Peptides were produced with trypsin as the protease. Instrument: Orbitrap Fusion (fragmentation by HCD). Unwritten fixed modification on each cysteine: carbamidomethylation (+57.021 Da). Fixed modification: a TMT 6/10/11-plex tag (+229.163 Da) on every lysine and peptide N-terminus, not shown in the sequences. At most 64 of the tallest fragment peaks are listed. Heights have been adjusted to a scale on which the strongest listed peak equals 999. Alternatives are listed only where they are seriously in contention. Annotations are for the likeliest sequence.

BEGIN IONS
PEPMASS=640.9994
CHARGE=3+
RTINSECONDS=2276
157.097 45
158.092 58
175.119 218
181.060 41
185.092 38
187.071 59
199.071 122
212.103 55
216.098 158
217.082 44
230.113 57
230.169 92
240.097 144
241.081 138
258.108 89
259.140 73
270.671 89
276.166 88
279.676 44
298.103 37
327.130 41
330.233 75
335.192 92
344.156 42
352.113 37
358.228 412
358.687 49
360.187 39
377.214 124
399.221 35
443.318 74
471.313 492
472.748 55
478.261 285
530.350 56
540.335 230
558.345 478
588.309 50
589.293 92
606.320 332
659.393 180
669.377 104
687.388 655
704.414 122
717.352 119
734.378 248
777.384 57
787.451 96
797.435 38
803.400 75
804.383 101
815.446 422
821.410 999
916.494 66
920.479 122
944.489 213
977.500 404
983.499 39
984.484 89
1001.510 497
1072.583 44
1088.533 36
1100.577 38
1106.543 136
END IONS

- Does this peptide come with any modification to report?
  No, none.

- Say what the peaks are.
  y1 +R at 175.119 | y2 +T at 276.166 | y3 +T at 377.214 | y4 +T at 478.261 | y5 +Q at 606.320 | y6 +Q at 734.378 | y7 +S at 821.410 | y8 +V at 920.479 | y9 +G at 977.500 | y10 +E at 1106.543 | b1 +Q at 358.228 | b2 +L at 471.313 | b3 +S at 558.345 | b4 +E at 687.388 | b5 +Q at 815.446 | b6 +E at 944.489 | b7 +G at 1001.510 | b8 +V at 1100.577 | y1-NH3 at 158.092 | y2-NH3 at 259.140 | y3-NH3 at 360.187 | y5-H2O at 588.309 | y5-NH3 at 589.293 | y6-NH3 at 717.352 | y6-H2O(2+) at 358.687 | y7-H2O at 803.400 | y7-NH3 at 804.383 | y10-H2O at 1088.533 | b3-H2O at 540.335 | b4-H2O at 669.377 | b5-H2O at 797.435 | b7-H2O at 983.499 | b7-NH3 at 984.484 | a1 at 330.233 | a2 at 443.318 | a3 at 530.350 | a4 at 659.393 | a5 at 787.451 | a6 at 916.494 | a8 at 1072.583 | internal GV at 157.097 | internal EG at 187.071 | internal SE-H2O at 199.071 | internal QT-H2O at 212.103 | internal SQ at 216.098 | internal SE at 217.082 | internal QT at 230.113 | internal EQ-H2O at 240.097 | internal EQ at 258.108 | internal SQQ at 344.156 | whole tag at 230.169

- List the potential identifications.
  QLSEQEGVSQQTTTR
Certainty: 0.99
Other contenders: -